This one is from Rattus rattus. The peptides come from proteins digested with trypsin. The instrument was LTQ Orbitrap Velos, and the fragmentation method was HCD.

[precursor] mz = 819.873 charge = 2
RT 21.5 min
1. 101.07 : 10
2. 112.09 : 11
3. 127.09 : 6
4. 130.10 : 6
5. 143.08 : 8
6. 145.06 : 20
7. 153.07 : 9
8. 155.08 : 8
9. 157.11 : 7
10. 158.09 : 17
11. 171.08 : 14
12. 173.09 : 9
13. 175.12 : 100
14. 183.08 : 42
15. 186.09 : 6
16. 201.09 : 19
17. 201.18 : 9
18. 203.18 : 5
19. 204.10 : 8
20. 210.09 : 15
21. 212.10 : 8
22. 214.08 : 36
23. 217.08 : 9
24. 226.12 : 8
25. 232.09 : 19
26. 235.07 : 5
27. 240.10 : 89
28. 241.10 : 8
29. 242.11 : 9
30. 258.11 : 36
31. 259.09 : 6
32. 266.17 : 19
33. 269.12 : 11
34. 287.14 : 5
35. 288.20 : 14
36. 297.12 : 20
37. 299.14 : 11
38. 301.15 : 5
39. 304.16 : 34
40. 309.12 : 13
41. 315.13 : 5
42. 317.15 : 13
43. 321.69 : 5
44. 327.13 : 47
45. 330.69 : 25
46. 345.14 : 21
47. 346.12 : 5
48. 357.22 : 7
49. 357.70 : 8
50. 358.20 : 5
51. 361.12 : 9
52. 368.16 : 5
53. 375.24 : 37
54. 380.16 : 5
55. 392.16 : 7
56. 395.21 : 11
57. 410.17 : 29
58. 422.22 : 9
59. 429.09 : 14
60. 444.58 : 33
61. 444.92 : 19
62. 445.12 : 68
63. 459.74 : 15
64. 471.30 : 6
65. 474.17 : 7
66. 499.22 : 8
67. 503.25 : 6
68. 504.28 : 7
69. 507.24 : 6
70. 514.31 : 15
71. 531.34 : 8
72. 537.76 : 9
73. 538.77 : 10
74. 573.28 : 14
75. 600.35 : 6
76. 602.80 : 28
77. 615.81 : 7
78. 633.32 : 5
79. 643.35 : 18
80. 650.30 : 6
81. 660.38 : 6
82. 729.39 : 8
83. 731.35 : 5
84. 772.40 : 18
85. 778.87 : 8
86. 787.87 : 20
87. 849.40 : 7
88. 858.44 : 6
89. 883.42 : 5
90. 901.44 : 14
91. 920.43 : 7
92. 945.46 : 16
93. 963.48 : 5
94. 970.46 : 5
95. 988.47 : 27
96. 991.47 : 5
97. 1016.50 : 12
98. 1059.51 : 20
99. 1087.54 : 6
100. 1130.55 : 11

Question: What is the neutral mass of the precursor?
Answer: 1637.731 Da, calculated as (m/z − 1.00728) × 2.

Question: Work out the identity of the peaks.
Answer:
y1 +R	175.12
y2 +L	288.20
y3 +S	375.24
y4 +R	531.34
y5 +E	660.38
y7 2+ +EE	459.74
y8 2+ +S	503.25
y9 2+ +A	538.77
b2 +[Acetyl]-AS	201.09
b3 +G	258.11
b4 +S	345.14
y1-H2O	157.11
y1-NH3	158.09
y3-H2O	357.22
y3-NH3	358.20
y4-NH3	514.31
y5-NH3	643.35
y6-NH3	772.40
y7-NH3	901.44
y8-NH3	988.47
y9-NH3	1059.51
y10-NH3	1130.55
b2-H2O	183.08
b3-H2O	240.10
b4-H2O	327.13
b5-H2O	474.17
b6-CH4SO	499.22
a2	173.09
a4	317.15
precursor-CH4SO 2+	787.87
int(AA)	143.08
int(SG)	145.06
int(SGS-H2O)	214.08
int(SE)	217.08
int(SGS)	232.09
int(SM[Oxidation])	235.07
int(EE)	259.09
int(SEE)	346.12
immonium R-NH3	112.09
b3-H2O 13C	241.10

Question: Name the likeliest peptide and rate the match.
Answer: {"[Acetyl]-ASGSM[Oxidation]AASEEERSLR": "99%"}

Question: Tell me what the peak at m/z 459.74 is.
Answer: mz=459.74; ion=y7 2+; description=the last 7 residues (EEERSLR), charge 2+

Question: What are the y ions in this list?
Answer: y1, y2, y3, y4, y5, y7, y8 and y9.

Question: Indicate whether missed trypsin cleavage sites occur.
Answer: Missed cleavages: 1; C-terminal to R12.